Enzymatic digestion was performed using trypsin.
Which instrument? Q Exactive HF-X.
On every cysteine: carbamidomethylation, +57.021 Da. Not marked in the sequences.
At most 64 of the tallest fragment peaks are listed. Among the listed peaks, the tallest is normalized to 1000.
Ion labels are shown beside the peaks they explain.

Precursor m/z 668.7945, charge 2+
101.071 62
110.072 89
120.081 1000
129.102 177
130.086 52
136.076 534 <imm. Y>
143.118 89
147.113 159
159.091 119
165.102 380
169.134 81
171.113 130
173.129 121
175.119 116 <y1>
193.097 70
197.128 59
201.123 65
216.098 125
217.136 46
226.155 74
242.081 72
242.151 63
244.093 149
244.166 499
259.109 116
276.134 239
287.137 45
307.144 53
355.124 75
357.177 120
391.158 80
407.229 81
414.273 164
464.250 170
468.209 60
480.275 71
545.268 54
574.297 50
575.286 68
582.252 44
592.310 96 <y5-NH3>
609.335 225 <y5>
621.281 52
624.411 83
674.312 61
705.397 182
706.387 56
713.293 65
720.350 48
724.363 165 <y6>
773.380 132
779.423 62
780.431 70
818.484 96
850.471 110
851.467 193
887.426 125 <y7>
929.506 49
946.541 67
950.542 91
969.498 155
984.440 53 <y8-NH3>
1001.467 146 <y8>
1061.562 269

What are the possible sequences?
DGYNYDGYTLR (prob. 0.99)

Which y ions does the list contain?
y1, y5, y6, y7 and y8.